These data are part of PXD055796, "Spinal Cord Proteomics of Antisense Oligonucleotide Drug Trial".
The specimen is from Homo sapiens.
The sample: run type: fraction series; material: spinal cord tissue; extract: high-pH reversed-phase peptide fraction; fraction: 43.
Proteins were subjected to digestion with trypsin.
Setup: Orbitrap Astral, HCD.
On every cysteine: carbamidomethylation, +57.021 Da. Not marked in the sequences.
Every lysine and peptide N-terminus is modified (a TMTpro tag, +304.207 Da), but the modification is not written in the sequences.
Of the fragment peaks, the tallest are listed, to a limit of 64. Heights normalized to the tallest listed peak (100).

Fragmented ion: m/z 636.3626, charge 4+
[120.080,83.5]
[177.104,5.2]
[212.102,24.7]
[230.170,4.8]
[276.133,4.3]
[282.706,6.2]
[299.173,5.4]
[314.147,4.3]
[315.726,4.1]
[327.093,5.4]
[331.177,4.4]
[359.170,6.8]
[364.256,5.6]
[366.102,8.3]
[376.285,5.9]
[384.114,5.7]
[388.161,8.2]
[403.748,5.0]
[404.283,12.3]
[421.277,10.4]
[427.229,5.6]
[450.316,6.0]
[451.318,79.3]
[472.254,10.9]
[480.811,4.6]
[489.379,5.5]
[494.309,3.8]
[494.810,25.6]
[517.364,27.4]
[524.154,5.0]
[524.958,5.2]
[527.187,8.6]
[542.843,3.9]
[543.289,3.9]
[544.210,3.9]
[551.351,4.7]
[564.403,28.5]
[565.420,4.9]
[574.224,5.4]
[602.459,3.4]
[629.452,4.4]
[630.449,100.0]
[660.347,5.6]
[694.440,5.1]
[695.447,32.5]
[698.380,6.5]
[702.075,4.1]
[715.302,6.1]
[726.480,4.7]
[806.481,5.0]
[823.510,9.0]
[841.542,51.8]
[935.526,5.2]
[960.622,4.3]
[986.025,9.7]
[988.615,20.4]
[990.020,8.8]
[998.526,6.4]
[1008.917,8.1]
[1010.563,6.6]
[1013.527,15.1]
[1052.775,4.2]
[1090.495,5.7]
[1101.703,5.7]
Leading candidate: VILPNFLANGGDGFQMIK - 0.99
Calculated mass: 2541.4274 Da | Explained intensity: 70% | Bond coverage: 10 of 17 | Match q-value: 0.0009 | Protein's organism: Homo sapiens | Observed mass: 2541.421 Da | Order taken from the database: P4-N5, A8-F14
Peak annotations: 120.080 Imm-F, 212.102 internal PN, 276.133 internal FQ, 282.706 y(2)(2+), 299.173 internal LAN, 359.170 internal PNF, 376.285 a(1), 403.748 y(4)-NH3(2+), 404.283 b(1), 451.318 y(1), 472.254 internal LPNF, 489.379 a(2), 517.364 b(2), 543.289 internal PNFLA, 564.403 y(2), 602.459 a(3), 630.449 b(3), 695.447 y(3), 806.481 y(4)-NH3, 823.510 y(4), 841.542 b(5), 960.622 a(6), 988.615 b(6), 1010.563 y(6)-NH3, 1013.527 y(16)(2+), 1101.703 b(7)